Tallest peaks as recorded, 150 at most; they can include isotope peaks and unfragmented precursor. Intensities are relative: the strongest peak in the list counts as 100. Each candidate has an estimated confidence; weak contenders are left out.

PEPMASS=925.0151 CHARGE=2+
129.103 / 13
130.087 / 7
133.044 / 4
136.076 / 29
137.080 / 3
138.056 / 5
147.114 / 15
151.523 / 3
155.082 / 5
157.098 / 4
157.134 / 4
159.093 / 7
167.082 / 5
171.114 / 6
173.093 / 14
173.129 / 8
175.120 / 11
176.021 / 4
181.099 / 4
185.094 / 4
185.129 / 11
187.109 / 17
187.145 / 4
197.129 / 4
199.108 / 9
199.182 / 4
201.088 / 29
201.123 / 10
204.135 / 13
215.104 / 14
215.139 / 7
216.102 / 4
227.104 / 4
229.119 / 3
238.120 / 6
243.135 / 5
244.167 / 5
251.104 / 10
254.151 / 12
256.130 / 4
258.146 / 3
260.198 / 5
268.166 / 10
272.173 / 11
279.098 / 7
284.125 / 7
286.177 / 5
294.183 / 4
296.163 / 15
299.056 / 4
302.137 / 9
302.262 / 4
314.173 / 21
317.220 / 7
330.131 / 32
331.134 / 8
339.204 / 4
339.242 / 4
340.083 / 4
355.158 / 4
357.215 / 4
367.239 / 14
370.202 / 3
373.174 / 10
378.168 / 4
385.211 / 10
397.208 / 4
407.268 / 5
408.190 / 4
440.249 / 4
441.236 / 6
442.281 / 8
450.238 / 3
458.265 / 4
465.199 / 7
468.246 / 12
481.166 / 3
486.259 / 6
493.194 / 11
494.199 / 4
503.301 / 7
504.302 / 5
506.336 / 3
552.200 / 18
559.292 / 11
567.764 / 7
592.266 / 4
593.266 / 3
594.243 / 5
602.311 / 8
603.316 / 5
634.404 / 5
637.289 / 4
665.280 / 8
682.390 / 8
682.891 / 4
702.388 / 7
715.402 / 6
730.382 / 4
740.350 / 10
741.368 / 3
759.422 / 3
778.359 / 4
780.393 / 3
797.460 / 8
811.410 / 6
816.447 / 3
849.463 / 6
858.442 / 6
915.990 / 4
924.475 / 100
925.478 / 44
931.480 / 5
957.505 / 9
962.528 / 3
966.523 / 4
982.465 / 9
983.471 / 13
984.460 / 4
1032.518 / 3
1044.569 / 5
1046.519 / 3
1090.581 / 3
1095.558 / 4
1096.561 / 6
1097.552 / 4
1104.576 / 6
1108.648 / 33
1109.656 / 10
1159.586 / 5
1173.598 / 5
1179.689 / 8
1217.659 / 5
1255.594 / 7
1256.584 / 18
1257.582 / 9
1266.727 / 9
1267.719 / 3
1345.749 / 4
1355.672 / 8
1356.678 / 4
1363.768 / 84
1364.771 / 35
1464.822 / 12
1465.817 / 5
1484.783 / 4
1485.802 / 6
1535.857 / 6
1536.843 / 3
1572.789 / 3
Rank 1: EALATPSAPTLYQVFIK - firm
Elemental formula: C87H137N19O25; Calculated mass: 1848.0033 Da; Mass error: +6.7 ppm; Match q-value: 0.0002; Protein: Proto-oncogene vav (VAV1, F6VK33); Location: 256-272; Species: Equus caballus; Neutral mass: 1848.016 Da; Order not shown by the fragments: E1-A2, P9-L11, Y12-Q13
Assignments: y1 at 147.114; y2 at 260.198; y3 at 407.268; y4 at 506.336; y6 at 797.460; y9 at 1108.648; y10 at 1179.689; y11 at 1266.727; y12 at 1363.768; y12²⁺ at 682.390; y13 at 1464.822; y14 at 1535.857; b2 at 201.088; b3 at 314.173; b4 at 385.211; b5 at 486.259; y1-H2O at 129.103; y1-NH3 at 130.087; y12-H2O at 1345.749; y14-H2O²⁺ at 759.422; b3-H2O at 296.163; b5-H2O at 468.246; a2 at 173.093; a3 at 286.177; a4 at 357.215; a5 at 458.265; int(PSA-H2O) at 238.120; int(PSA) at 256.130; int(PTLYQ) at 603.316; int(PTLYQV) at 702.388; immonium Y at 136.076; immonium Y M+1 at 137.080; y12²⁺ M+1 at 682.891; y9 M+1 at 1109.656; y12 M+1 at 1364.771; y13 M+1 at 1465.817

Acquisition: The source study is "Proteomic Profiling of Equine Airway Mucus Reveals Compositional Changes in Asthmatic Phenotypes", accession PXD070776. The sample was sourced from Equus caballus. Sample conditions: material: airway mucus from bronchoalveolar lavage fluid; extract: Alcian Blue precipitated mucus pellet, FASP tryptic digest. Protease used: trypsin. Setup: Q Exactive HF, HCD.